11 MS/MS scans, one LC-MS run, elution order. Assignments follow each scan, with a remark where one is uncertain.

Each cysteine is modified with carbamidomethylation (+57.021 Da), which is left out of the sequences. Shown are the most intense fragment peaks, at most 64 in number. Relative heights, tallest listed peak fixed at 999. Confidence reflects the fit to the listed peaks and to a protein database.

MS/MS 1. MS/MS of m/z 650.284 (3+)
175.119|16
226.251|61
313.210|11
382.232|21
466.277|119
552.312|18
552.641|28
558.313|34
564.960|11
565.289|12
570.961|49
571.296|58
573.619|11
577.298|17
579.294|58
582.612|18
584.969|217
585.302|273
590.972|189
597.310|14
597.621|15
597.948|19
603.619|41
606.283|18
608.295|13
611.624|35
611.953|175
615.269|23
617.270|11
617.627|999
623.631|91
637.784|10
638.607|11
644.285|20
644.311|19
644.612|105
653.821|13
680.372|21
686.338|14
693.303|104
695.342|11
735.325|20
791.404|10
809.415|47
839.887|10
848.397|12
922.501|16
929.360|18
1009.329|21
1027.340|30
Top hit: AARDS[+79.9663]DDSEIEYQNKK
Confidence: possible
Other possibilities: AARDSDDS[+79.9663]EIEYQNKK [unlikely]
Annotated peaks for the leading candidate: 680.372 y5, 809.415 y6, 922.501 y7, 1027.340 b9, 791.404 y6-H2O, 929.360 b9-H3PO4, 1009.329 b9-H2O, 617.627 precursor-H3PO4+++, 644.285 precursor-H2O+++, 644.612 precursor-NH3+++

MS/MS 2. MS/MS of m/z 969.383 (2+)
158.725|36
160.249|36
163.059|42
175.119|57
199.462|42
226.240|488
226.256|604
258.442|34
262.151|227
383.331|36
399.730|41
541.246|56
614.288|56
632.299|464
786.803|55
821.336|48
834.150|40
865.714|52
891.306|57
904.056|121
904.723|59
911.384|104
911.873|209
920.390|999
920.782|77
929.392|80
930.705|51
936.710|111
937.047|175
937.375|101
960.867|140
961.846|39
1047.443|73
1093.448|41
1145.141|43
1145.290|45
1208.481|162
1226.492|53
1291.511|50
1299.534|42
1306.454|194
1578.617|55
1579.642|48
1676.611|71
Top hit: SNRNS[+79.9663]HDWNDPSADSR
Confidence: possible
Other possibilities: S[+79.9663]NRNSHDWNDPSADSR [unlikely]
Annotated peaks for the leading candidate: 175.119 y1, 262.151 y2, 632.299 y6, 1047.443 y9, 1299.534 y11, 891.306 b7, 1306.454 b10, 1676.611 b14, 614.288 y6-H2O, 541.246 b5-H3PO4, 1093.448 b9-H3PO4, 1208.481 b10-H3PO4, 1578.617 b14-H3PO4, 920.390 precursor-H3PO4++, 960.867 precursor-NH3++

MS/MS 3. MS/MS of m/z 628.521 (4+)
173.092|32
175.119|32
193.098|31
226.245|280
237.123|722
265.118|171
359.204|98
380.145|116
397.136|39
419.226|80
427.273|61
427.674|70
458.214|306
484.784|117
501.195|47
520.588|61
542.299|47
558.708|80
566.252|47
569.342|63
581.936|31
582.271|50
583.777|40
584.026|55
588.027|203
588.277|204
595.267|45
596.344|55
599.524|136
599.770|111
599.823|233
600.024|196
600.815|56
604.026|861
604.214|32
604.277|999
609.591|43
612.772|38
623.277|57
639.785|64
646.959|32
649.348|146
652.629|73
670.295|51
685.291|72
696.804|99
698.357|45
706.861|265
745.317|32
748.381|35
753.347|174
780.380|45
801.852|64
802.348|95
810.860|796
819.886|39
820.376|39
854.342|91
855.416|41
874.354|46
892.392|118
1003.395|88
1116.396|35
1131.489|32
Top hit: RWDPDS[+79.9663]DM[+15.9949]DVDDDRKPIPSR
Confidence: confident
Other possibilities: none
Modified residues: phosphorylation on S6 and oxidation on M8 | Cleavages seen: 11 of 19 | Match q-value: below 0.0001 | Stretches of unproven order: R1-D3, P4-D5, S6-D7, V10-D11, R14-K15, P16-I17, P18-S19
Annotated peaks: 175.119 y1, 359.204 y3, 569.342 y5, 427.273 y7++, 484.784 y8++, 542.299 y9++, 649.348 y11++, 706.861 y12++, 780.380 y13++, 520.588 y13+++, 685.291 y17+++, 458.214 b3, 670.295 b5, 748.381 y13-CH4SO++, 854.342 b7-H3PO4, 427.674 b7-H3PO4++, 501.195 b8-H3PO4++, 1116.396 b9-H3PO4, 558.708 b9-H3PO4++, 604.026 precursor-H3PO4++++, 604.277 precursor-H3PO4++++ M+1

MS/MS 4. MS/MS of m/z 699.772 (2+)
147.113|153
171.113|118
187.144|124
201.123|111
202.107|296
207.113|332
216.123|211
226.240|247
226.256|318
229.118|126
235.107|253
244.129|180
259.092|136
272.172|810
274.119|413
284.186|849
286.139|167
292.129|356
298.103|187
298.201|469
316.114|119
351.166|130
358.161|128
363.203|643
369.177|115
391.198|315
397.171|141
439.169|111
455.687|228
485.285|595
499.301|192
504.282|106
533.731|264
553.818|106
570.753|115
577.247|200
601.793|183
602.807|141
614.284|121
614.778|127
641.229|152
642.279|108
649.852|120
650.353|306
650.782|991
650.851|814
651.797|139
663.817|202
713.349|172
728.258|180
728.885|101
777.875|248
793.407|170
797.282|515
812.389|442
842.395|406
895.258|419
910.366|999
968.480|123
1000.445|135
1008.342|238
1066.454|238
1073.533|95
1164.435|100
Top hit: FSGVLS[+79.9663]SSDS[+79.9663]PR
Confidence: probable
Other possibilities: FSGVLSS[+79.9663]SDS[+79.9663]PR [unlikely]
Modified residues: phosphorylation on S6 and phosphorylation on S10 | Cleavages seen: 8 of 11 | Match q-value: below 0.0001 | Stretches of unproven order: F1-S2, S8-D9, P11-R12
Annotated peaks for the leading candidate: 272.172 y2, 439.169 y3, 641.229 y5, 728.258 y6, 895.258 y7, 1008.342 y8, 1164.435 y10, 235.107 b2, 292.129 b3, 391.198 b4, 504.282 b5, 797.282 y7-H3PO4, 910.366 y8-H3PO4, 455.687 y8-H3PO4++, 1066.454 y10-H3PO4, 533.731 y10-H3PO4++, 577.247 y11-H3PO4++, 274.119 b3-H2O, 207.113 a2, 363.203 a4, 650.782 precursor-H3PO4++, 244.129 internal SGV

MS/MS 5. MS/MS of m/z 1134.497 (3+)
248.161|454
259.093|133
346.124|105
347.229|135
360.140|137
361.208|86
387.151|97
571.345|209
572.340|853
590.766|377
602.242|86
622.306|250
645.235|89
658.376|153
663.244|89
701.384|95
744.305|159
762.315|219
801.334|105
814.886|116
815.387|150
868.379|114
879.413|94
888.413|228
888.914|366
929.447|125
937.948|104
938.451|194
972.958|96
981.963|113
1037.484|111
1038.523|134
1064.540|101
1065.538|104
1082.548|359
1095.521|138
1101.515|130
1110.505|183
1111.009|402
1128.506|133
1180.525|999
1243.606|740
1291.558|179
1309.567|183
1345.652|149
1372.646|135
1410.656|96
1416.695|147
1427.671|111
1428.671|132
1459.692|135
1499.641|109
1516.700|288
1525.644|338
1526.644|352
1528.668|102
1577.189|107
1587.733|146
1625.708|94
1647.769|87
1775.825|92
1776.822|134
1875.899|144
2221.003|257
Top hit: ESQEQQANNNADAVDEAAGSEPTEEESPIDVK
Confidence: probable
Other possibilities: none
Modified residues: none | Cleavages seen: 11 of 31 | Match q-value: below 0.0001 | Stretches of unproven order: E1-Q5, Q6-A7, N8-V14, D15-A17, P22-E26, P28-I29, D30-K32
Annotated peaks: 361.208 y3, 571.345 y5, 658.376 y6, 1243.606 y11, 622.306 y11++, 1372.646 y12, 1459.692 y13, 1516.700 y14, 1587.733 y15, 602.242 b5, 801.334 b7, 1499.641 b14, 346.124 internal EES, 360.140 internal TEE, 387.151 internal DEAA

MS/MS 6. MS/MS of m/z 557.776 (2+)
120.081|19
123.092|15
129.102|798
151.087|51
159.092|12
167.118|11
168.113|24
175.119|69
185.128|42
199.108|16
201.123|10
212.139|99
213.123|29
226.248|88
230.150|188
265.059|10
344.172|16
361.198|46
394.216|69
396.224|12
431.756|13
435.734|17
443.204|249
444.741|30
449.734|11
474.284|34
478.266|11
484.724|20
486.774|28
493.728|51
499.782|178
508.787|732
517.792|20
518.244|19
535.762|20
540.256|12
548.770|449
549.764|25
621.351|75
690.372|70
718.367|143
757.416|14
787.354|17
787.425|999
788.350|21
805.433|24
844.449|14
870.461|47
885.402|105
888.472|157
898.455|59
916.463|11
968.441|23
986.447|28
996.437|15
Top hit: KTPS[+79.9663]FLWR
Confidence: confident
Other possibilities: none
Modified residues: phosphorylation on S4 | Cleavages seen: 7 of 7 | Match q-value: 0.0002 | Stretches of unproven order: none
Annotated peaks: 175.119 y1, 361.198 y2, 474.284 y3, 621.351 y4, 788.350 y5, 885.402 y6, 443.204 y6++, 986.447 y7, 493.728 y7++, 230.150 b2, 344.172 y2-NH3, 690.372 y5-H3PO4, 787.425 y6-H3PO4, 394.216 y6-H3PO4++, 888.472 y7-H3PO4, 968.441 y7-H2O, 444.741 y7-H3PO4++, 484.724 y7-H2O++, 212.139 b2-H2O, 213.123 b2-NH3, 396.224 b4-H3PO4, 508.787 precursor-H3PO4++, 548.770 precursor-H2O++, 199.108 internal TP, 265.059 internal PS[+79.9663], 120.081 F immonium, 159.092 W immonium

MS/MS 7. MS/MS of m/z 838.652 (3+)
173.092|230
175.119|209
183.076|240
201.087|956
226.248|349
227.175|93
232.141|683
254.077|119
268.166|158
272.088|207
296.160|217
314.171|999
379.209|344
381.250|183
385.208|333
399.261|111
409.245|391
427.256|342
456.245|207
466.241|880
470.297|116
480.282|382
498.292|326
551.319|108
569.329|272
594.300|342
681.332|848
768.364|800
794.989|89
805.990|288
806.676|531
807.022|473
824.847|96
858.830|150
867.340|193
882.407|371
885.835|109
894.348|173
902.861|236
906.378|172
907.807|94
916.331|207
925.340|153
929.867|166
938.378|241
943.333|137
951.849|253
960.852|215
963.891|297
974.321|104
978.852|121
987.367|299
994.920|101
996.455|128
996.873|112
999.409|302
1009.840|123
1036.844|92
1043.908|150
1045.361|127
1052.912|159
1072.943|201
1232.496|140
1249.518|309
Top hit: S[+79.9663]SDFADYDDFDEHRDESLDR
Confidence: possible
Other possibilities: SS[+79.9663]DFADYDDFDEHRDESLDR [unlikely]
Annotated peaks for the leading candidate: 175.119 y1, 824.847 y13++, 906.378 y14++, 963.891 y15++, 999.409 y16++, 1072.943 y17++, 272.088 b3-H3PO4, 805.990 precursor-H3PO4+++

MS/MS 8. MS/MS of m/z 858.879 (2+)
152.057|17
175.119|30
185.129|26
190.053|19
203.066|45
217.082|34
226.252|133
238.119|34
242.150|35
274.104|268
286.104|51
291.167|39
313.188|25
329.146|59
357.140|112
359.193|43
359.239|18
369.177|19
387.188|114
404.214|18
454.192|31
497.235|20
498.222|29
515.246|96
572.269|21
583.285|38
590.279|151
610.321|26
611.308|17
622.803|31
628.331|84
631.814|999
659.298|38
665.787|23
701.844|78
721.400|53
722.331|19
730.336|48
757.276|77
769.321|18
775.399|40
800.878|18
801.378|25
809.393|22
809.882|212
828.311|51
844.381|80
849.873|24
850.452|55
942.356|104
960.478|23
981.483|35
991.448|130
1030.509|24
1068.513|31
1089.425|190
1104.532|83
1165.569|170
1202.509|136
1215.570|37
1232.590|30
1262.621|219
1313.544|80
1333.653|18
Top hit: SDALQLFNAS[+79.9663]PSDGSK
Confidence: confident
Other possibilities: none
Modified residues: phosphorylation on S10 | Cleavages seen: 10 of 15 | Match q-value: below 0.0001 | Stretches of unproven order: S1-D2, P11-D13, G14-K16
Annotated peaks: 291.167 y3, 590.279 y6, 757.276 y7, 828.311 y8, 942.356 y9, 1089.425 y10, 1202.509 y11, 665.787 y12++, 722.331 y13++, 203.066 b2, 274.104 b3, 387.188 b4, 515.246 b5, 628.331 b6, 775.399 b7, 960.478 b9, 572.269 y6-H2O, 659.298 y7-H3PO4, 730.336 y8-H3PO4, 844.381 y9-H3PO4, 991.448 y10-H3PO4, 1104.532 y11-H3PO4, 1232.590 y12-H3PO4, 1313.544 y12-NH3, 369.177 b4-H2O, 497.235 b5-H2O, 498.222 b5-NH3, 610.321 b6-H2O, 611.308 b6-NH3, 359.193 a4, 809.882 precursor-H3PO4++, 849.873 precursor-H2O++, 185.129 internal AL, 242.150 internal LQ, 313.188 internal ALQ, 357.140 internal PSDG

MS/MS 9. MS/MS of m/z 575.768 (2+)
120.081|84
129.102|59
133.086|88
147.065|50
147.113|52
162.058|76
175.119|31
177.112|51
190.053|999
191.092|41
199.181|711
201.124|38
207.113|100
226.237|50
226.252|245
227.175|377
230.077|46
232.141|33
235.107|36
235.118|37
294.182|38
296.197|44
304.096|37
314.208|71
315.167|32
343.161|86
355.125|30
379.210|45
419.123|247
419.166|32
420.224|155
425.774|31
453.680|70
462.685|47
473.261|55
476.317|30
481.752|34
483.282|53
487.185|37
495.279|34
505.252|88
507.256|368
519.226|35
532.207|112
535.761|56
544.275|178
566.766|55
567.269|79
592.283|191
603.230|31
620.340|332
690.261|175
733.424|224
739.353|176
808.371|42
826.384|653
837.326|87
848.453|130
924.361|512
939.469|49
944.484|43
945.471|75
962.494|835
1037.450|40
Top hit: LLSFSGS[+79.9663]FGR
Confidence: probable
Other possibilities: none
Modified residues: phosphorylation on S7 | Cleavages seen: 8 of 9 | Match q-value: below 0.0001 | Stretches of unproven order: G6-S7
Annotated peaks: 175.119 y1, 232.141 y2, 379.210 y3, 603.230 y5, 690.261 y6, 837.326 y7, 419.166 y7++, 924.361 y8, 462.685 y8++, 1037.450 y9, 519.226 y9++, 227.175 b2, 314.208 b3, 505.252 y5-H3PO4, 592.283 y6-H3PO4, 739.353 y7-H3PO4, 826.384 y8-H3PO4, 453.680 y8-H2O++, 939.469 y9-H3PO4, 296.197 b3-H2O, 199.181 a2, 566.766 precursor-H2O++, 201.124 internal LS, 207.113 internal SF-CO, 235.107 internal SF, 120.081 F immonium

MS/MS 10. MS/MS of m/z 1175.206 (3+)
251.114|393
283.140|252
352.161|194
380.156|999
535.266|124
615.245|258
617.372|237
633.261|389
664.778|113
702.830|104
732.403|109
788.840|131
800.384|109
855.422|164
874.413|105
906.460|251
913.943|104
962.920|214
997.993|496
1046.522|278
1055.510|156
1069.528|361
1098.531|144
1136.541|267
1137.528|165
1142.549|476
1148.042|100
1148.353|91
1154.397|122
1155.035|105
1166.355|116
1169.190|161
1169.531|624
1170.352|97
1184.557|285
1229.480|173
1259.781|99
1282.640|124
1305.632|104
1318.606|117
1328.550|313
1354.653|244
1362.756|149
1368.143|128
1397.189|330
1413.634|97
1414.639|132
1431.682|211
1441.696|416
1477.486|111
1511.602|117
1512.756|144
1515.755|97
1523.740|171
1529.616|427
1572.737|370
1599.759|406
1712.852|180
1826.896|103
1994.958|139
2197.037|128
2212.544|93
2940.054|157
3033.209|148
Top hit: [+42.0106]-AHEPSS[+79.9663]PSSNLVSNPANLSASGLDYSSDLSNKR
Confidence: probable
Other possibilities: [+42.0106]-AHEPS[+79.9663]SPSSNLVSNPANLSASGLDYSSDLSNKR [unlikely]
Modified residues: acetylation on the N-terminus and phosphorylation on S6 | Cleavages seen: 17 of 32 | Stretches of unproven order: P4-S6, P7-L11, S13-N14, P15-A16, S19-A20, G22-L23, L29-R33
Annotated peaks for the leading candidate: 617.372 y5, 732.403 y6, 906.460 y8, 1069.528 y9, 535.266 y9++, 1184.557 y10, 1354.653 y12, 1441.696 y13, 1599.759 y15, 800.384 y15++, 1712.852 y16, 1826.896 y17, 913.943 y17++, 1994.958 y19, 997.993 y19++, 1098.531 y21++, 1397.189 y27++, 1572.737 y30++, 1137.528 y32+++, 251.114 b2, 380.156 b3, 1229.480 b11, 615.245 b11++, 1328.550 b12, 664.778 b12++, 1529.616 b14, 962.920 b18++, 1431.682 y28-H3PO4++, 1523.740 y30-H3PO4++, 633.261 b6-H3PO4, 1511.602 b14-H2O, 352.161 a3, 1142.549 precursor-H3PO4+++, 1169.190 precursor-H2O+++, 1169.531 precursor-NH3+++, 283.140 internal NPA

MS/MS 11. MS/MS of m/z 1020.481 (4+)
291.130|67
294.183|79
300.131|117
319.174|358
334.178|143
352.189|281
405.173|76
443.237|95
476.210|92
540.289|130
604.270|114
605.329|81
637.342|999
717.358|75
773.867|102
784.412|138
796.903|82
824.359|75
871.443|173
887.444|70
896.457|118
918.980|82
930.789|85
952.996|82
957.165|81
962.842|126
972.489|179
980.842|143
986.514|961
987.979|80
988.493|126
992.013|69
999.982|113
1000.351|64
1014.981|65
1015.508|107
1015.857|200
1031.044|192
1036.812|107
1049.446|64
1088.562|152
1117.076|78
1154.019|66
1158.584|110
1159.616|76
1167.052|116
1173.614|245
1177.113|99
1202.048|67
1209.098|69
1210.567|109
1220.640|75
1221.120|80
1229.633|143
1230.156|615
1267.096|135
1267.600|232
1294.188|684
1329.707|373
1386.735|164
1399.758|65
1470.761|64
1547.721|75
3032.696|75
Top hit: TSSYPQQQPQLQHY[+79.9663]NSEPIILPESNFTSFPPPGNR
Confidence: unlikely
Other possibilities: TSSY[+79.9663]PQQQPQLQHYNSEPIILPESNFTSFPPPGNR [unlikely]; TSS[+79.9663]YPQQQPQLQHYNSEPIILPESNFTSFPPPGNR [unlikely]; TS[+79.9663]SYPQQQPQLQHYNSEPIILPESNFTSFPPPGNR [unlikely]
Annotated peaks for the leading candidate: 443.237 y4, 540.289 y5, 637.342 y6, 319.174 y6++, 784.412 y7, 871.443 y8, 972.489 y9, 773.867 y14++, 992.013 y18++, 1154.019 b19++, 1267.096 b21++, 1202.048 b20-NH3++, 1267.600 b21++ M+1

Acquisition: Species sampled: Arabidopsis thaliana. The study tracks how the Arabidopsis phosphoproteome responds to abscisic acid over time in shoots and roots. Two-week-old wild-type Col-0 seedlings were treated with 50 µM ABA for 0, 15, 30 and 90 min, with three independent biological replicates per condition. Experimental condition: strain: Col-0; genotype: wild type; material: root; treatment: abscisic acid (ABA); dose: 50 µM; time: 0 min; extract: phosphopeptide enrichment (HAMMOC). enzyme=trypsin. Spectra were recorded on Q Exactive using HCD fragmentation.